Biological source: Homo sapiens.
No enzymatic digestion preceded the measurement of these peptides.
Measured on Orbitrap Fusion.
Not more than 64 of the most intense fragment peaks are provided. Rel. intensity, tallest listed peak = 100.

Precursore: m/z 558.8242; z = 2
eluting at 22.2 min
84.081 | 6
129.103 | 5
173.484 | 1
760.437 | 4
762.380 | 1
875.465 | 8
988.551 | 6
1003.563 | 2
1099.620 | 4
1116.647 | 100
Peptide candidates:
1. KLDTENKRL	90%
Modified residues: none
Chemical formula: C47H85N15O16
Monoisotopic mass: 1115.6299 Da
Mass error: +3.6 ppm
Explained intensity: 18%
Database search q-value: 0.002
Source protein: Nephrocystin-3 (NPHP3, Q7Z494)
Observed mass: 1115.634 Da
Order not fixed by the main ion series: T4-L9
Assigned peaks:
84.081 | 6 <imm K-NH3>
129.103 | 5 <unassigned>
173.484 | 1 <unassigned>
760.437 | 4 <y6>
762.380 | 1 <unassigned>
875.465 | 8 <y7>
988.551 | 6 <y8>
1003.563 | 2 <unassigned>
1099.620 | 4 <unassigned>
1116.647 | 100 <unassigned>